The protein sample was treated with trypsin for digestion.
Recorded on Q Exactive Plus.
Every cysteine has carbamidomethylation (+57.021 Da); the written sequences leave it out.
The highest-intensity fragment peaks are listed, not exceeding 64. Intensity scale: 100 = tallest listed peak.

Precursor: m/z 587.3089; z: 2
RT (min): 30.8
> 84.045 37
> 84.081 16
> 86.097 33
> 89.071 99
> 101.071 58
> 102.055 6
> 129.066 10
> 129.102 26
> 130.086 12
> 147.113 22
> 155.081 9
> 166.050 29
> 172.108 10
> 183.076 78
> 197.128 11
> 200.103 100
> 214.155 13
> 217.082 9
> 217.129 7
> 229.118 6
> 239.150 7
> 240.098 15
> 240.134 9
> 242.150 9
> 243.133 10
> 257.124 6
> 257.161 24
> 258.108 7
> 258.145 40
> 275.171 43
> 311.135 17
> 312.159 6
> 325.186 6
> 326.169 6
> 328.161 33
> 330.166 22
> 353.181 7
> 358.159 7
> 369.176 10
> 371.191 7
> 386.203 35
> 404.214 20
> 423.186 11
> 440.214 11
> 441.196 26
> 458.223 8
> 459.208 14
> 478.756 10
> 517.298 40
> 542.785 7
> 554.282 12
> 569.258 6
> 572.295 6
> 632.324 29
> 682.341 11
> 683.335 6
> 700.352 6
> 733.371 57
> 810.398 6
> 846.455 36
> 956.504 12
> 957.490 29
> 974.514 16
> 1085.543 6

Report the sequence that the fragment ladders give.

A precursor at m/z 587.3089 with charge 2+ means a neutral mass of 1172.603 Da.

y fragments, read from the C-terminus, starting with one water and one proton (19.018):
y1 147.113: +128.095 = K
y2 275.171: +128.058 = Q
y3 404.214: +129.043 = E
y4 517.298: +113.084 = L/I
y5 632.324: +115.026 = D
y6 733.371: +101.047 = T
y7 846.455: +113.084 = L/I
y8 974.514: +128.059 = Q
Gap from the last y ion to MH+: 199.10 = a gap (could be A + Q, in either order)

b series (read from the N-terminus; start 1.007, a proton):
b2 200.103: +199.096 = a gap (could be A + Q, in either order)
b3 328.161: +128.058 = Q

Sequence with mass gaps: [199.096]QLTDLEQK. Each L may be isoleucine.

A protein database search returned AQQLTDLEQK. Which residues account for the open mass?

199.096: AQ, 199.096 by calculation
Whole peptide: calculated 1172.604 Da, measured 1172.603.

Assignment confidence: very strong
Marked peaks: 84.045 = imm(E-18), 84.081 = imm(K-17), 86.097 = imm(L/I), 101.071 = imm(Q), 102.055 = imm(E), 129.102 = y1-18, 130.086 = y1-17, 147.113 = y1, 172.108 = a2, 183.076 = b2-17, 200.103 = b2, 214.155 = QL-28 internal, 217.082 = TD internal, 229.118 = DL internal, 240.098 = EQ-18 internal, 242.150 = QL internal, 243.133 = LE internal, 257.124 = QQ internal, 257.161 = y2-18, 258.108 = EQ internal, 258.145 = y2-17, 275.171 = y2, 311.135 = b3-17, 328.161 = b3, 330.166 = LTD internal, 353.181 = LEQ-18 internal, 358.159 = DLE internal, 371.191 = LEQ internal, 386.203 = y3-18, 404.214 = y3, 458.223 = QLTD internal, 459.208 = TDLE internal, 478.756 = y8-18(2+), 517.298 = y4, 542.785 = y9-18(2+), 632.324 = y5, 733.371 = y6, 846.455 = y7, 956.504 = y8-18, 957.490 = y8-17, 974.514 = y8, 1085.543 = y9-17